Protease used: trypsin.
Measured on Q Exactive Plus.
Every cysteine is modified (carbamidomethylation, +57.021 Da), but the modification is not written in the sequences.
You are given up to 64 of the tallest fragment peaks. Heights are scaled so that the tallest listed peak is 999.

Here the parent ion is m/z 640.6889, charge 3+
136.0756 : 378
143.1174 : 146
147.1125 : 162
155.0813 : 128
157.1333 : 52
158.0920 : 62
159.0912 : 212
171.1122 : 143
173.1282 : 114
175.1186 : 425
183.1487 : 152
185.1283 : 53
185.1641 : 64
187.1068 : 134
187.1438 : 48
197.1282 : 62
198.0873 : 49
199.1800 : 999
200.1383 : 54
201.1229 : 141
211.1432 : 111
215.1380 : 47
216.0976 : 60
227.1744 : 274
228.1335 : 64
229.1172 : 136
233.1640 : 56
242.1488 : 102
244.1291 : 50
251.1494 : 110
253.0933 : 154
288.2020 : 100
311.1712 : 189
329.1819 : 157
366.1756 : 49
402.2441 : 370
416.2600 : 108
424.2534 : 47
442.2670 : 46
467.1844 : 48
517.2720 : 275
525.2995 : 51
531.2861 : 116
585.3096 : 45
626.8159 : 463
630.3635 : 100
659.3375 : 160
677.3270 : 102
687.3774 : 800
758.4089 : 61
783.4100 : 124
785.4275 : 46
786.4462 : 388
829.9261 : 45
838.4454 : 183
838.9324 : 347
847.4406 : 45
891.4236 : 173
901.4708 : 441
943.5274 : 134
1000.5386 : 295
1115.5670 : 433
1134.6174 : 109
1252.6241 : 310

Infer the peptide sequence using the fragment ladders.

A neutral mass of 1919.045 Da follows from the precursor at m/z 640.6889 with charge 3+.

y ions: C-terminus first, starting mass water plus a proton (19.018):
y1 175.1186: +156.1008 = R
y2 288.2020: +113.0834 = L/I
y3 402.2441: +114.0421 = N
y4 517.2720: +115.0279 = D
y6 687.3774: +170.1054 = a gap consistent with A + V, or G + L/I
y7 786.4462: +99.0688 = V
y8 901.4708: +115.0246 = D
y9 1000.5386: +99.0678 = V
y10 1115.5670: +115.0284 = D
y11 1252.6241: +137.0571 = H
Remainder from the last y ion to MH+: 667.43 = an open gap

b series, reading in from the N-terminus, initial value a proton (1.007):
b2 227.1744: +226.1671 = tentatively L/I + L/I
b4 442.2670: +215.0926 = a gap consistent with N + T, or Q + S
b? 1134.6174: +692.3504 = an open gap

Between the cleavages of b 442.2670 and y 1252.6241, by the precursor mass: 226.17 = tentatively L/I + L/I

From these steps alone: [gap 226.1671][gap 215.0926][gap 226.17]HDVDV[gap 170.1054]DNLR. Leu and Ile weigh the same, so both are written L.

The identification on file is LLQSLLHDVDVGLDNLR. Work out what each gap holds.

- LL: calculated 226.168, observed 226.1671
- QS: calculated 215.091, observed 215.0926
- LL: calculated 226.168, observed 226.17
- GL: calculated 170.106, observed 170.1054
The whole peptide comes to 1919.048 Da, against 1919.045 measured.

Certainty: 0.99
Annotation: 143.1174 internal GL-CO, 158.0920 y1-NH3, 171.1122 internal GL, 173.1282 internal SL-CO, 175.1186 y1, 198.0873 internal QS-H2O, 199.1800 a2, 200.1383 internal NL-CO, 201.1229 internal SL, 216.0976 internal QS, 227.1744 b2, 228.1335 internal NL, 229.1172 internal LD, 242.1488 internal LQ, 251.1494 internal LH, 253.0933 internal HD, 288.2020 y2, 311.1712 internal LQS-H2O, 329.1819 internal LQS, 366.1756 internal LHD, 402.2441 y3, 424.2534 b4-H2O, 442.2670 b4, 467.1844 internal HDVD, 517.2720 y4, 626.8159 y11++, 687.3774 y6, 783.4100 y14++, 786.4462 y7, 838.4454 y15-H2O++, 838.9324 y15-NH3++, 847.4406 y15++, 901.4708 y8, 1000.5386 y9, 1115.5670 y10, 1134.6174 b10, 1252.6241 y11